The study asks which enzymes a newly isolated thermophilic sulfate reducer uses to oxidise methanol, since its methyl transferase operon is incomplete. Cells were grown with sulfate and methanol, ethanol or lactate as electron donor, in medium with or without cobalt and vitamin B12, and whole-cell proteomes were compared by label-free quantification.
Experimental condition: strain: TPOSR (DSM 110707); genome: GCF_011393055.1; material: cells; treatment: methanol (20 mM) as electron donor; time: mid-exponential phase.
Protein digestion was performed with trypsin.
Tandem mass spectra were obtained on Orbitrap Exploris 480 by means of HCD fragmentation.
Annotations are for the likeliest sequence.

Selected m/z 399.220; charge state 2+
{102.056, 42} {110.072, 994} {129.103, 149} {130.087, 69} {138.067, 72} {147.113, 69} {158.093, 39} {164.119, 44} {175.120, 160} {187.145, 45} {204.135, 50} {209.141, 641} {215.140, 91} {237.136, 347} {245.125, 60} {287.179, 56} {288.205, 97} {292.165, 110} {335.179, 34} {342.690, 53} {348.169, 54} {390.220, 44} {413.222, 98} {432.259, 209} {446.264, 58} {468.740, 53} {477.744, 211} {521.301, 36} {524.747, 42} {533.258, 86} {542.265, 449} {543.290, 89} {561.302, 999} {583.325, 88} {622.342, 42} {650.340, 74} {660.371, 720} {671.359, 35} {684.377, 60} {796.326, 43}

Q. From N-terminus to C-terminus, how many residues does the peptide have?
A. 7 residues long.

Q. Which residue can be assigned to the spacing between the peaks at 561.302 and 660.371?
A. The difference is 99.069, which corresponds to valine (V), residue mass 99.068.

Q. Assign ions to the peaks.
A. 102.056 immonium E | 110.072 immonium H | 158.093 y1-NH3 | 175.120 y1 | 209.141 a2 | 237.136 b2 | 245.125 y2-NH3 | 348.169 b3-H2O | 432.259 y4 | 543.290 y5-H2O | 561.302 y5 | 660.371 y6

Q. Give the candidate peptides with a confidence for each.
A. HVEGISR
Match confidence: 98%
Close rivals: none

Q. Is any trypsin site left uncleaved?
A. None.

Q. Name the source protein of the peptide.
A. Acetoin utilization deacetylase AcuC (SAMN02745219_02675, A0A1M6JR17, Desulfofundulus thermosubterraneus), residues 158 to 164.

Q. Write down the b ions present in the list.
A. b2.